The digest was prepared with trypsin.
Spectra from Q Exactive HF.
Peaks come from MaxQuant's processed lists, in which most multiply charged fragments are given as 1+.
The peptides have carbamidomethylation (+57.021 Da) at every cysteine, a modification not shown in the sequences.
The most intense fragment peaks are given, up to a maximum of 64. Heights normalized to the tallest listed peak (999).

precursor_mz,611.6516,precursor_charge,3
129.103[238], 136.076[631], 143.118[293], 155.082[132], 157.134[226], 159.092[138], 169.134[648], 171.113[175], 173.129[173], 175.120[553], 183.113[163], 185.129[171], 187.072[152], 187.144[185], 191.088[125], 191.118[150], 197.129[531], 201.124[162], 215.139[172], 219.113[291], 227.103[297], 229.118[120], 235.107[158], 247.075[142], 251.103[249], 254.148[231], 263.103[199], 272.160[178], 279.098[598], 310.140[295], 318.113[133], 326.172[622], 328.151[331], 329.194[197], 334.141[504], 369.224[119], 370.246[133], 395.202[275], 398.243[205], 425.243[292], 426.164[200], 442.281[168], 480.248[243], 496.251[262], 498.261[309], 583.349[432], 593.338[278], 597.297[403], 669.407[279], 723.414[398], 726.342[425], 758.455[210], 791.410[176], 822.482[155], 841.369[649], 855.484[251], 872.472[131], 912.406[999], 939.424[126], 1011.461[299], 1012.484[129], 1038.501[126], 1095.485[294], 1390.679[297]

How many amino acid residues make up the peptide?
It has 18 residues.

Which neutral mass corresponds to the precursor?
Computed: 1831.933 Da. Method: (m/z − 1.00728) × 3.

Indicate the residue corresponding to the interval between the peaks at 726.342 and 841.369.
Taking the difference yields 115.027, in agreement with aspartate (D), residue mass 115.027.

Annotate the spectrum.
ion	m/z
y1	175.120
y3	395.202
y4	496.251
y5	597.297
y6	726.342
y7	841.369
y8	912.406
y9	1011.461
b2	185.129
b5	398.243
b8	723.414
b9	822.482
a2	157.134
a5	370.246
internal GVP	254.148
internal PVE	326.172
internal VPVE	425.243
immonium Y	136.076

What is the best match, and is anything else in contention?
LAGGVPVEVVADETTGYR
Reliability: 0.99

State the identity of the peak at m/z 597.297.
The annotation at m/z 597.297 is y5, which stands for the last 5 residues (TTGYR), charge 1+.